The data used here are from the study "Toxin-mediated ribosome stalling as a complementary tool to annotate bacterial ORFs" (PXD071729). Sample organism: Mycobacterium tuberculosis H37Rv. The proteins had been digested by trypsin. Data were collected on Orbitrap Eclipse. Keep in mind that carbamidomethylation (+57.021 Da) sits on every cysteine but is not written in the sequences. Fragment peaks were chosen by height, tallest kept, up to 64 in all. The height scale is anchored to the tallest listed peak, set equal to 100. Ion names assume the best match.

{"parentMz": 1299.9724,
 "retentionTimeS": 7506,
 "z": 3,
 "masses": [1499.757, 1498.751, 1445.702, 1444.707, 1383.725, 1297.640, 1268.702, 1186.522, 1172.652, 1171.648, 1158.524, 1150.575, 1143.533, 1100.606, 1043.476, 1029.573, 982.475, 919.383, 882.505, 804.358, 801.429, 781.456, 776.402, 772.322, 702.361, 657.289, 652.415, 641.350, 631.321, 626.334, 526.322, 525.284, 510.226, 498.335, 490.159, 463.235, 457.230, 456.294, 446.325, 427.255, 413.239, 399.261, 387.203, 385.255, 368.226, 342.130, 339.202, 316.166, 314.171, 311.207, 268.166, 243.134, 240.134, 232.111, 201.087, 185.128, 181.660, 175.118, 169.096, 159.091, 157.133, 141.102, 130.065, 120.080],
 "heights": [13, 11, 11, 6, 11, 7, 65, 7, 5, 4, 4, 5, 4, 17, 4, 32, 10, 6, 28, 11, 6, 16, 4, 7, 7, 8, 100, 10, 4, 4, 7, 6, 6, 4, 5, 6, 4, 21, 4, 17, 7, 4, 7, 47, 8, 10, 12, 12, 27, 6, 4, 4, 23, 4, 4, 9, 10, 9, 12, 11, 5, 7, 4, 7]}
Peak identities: 175.118 [y1], 385.255 [y3], 456.294 [y4], 652.415 [y6], 781.456 [y7], 882.505 [y8], 1029.573 [y9], 1100.606 [y10], 1171.648 [y11], 1268.702 [y12], 1383.725 [y13], 1498.751 [y14], 185.128 [b2], 314.171 [b3], 427.255 [b4], 526.322 [b5], 641.350 [b6], 982.475 [b9], 1297.640 [b12], 1444.707 [b13], 368.226 [y3-NH3], 626.334 [y12-NH3 2+], 157.133 [a2], 399.261 [a4], 141.102 [PA-CO internal], 169.096 [PA internal], 201.087 [AE internal], 240.134 [PAA internal], 243.134 [EL internal], 268.166 [PVA internal], 316.166 [PAF internal], 339.202 [PAAV internal], 342.130 [PDE internal], 387.203 [VWT internal], 413.239 [AELV internal], 457.230 [ELVD internal], 463.235 [PAFF internal], 490.159 [CVDD internal], 525.284 [PAAVW internal], 631.321 [PAFFPA internal], 657.289 [PDEPAF internal], 120.080 [F immonium], 159.091 [W immonium], 1172.652 [y11 13C], 1499.757 [y14 13C]
Suggested sequence: LAELVDPDEPAFFPAAVWTACVDDPAAFTEPVAPLR
Probability: 99%
Modifications: only the fixed ones | Elemental formula: C180H265N41O54S | Monoisotopic mass: 3896.8971 Da | Precursor mass error: -0.5 ppm | Cleavages seen: 20 of 35 | Taxon: Mycobacterium tuberculosis | Order not shown by the fragments: L1-A2, P7-E9, P10-F12, P14-V22, P31-V32, P34-L35